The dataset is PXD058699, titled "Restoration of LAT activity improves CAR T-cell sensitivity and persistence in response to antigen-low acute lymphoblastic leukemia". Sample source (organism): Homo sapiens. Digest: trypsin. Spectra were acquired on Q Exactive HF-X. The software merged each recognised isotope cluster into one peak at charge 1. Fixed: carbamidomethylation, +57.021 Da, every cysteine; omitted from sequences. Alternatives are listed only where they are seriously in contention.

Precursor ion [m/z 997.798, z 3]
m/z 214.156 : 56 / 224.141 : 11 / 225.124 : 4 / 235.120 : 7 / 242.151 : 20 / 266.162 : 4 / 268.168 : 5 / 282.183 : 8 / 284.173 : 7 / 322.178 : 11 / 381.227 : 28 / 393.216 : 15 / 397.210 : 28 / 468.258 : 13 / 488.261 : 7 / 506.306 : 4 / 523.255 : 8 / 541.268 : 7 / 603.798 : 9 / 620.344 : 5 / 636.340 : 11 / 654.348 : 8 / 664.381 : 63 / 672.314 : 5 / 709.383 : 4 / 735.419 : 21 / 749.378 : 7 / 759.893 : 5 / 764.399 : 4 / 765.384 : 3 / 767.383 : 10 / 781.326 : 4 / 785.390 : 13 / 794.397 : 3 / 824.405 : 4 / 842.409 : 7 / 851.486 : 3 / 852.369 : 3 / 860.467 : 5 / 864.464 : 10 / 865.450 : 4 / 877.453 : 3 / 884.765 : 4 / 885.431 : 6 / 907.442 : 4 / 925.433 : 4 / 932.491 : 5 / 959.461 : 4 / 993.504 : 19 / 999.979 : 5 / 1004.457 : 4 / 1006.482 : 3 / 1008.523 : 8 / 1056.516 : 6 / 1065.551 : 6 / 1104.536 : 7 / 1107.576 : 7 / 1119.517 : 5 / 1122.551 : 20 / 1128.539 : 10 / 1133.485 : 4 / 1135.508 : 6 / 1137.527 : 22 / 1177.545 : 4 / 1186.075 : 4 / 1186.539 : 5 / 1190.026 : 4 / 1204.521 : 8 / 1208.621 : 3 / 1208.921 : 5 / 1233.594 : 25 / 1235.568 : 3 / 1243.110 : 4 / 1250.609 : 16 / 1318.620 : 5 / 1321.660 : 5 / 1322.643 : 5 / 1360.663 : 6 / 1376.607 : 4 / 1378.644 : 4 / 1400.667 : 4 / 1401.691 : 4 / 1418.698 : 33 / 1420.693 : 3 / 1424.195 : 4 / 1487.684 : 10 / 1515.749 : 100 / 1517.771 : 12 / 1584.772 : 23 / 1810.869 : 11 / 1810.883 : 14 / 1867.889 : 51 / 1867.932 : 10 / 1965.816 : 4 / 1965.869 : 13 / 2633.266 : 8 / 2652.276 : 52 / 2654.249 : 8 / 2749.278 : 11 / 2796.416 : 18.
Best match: QLPALDGSLMGPES[Phospho]PPAQEEEAPVSPHK
How sure: confident, 99%
Modified residues: phosphorylation on S14
Chemical formula: C126H200N33O47PS
Monoisotopic mass: 2990.3733 Da
Explained intensity: 68%
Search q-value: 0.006
Protein: Protein KRI1 homolog (KRI1, Q8N9T8)
Protein's organism: Homo sapiens
Order not shown by the fragments: Q1-L2, P3-M10, G11-S14, P23-V24, H27-K28
Annotated peaks:
y2: 284.173
y3: 381.227
y4: 468.258
y6: 664.381
y7: 735.419
y8: 864.464
y9: 993.504
y10: 1122.551
y11: 1250.609
y12: 1321.660
y13: 1418.698
y14: 1515.749
y18: 1965.869
b2: 242.151
y2-H2O: 266.162
y10-H2O: 1104.536
y11-NH3: 1233.594
y14-H2O++: 749.378
y15-H3PO4: 1584.772
y17-H3PO4: 1810.869
y18-H3PO4: 1867.889
y19-H3PO4++: 999.979
y20-H3PO4++: 1056.516
y22-H3PO4++: 1128.539
y26-H3PO4: 2652.276
b2-H2O: 224.141
b2-NH3: 225.124
b3-NH3: 322.178
b4-NH3: 393.216
b5-NH3: 506.306
b6-H2O: 620.344
b8-H2O: 764.399
b8-NH3: 765.384
b10-H2O: 1008.523
b11-H2O: 1065.551
a2: 214.156
PH internal: 235.120
APV internal: 268.168
LPA internal: 282.183
PALD internal: 397.210
PPAQE internal: 523.255
PALDGS internal: 541.268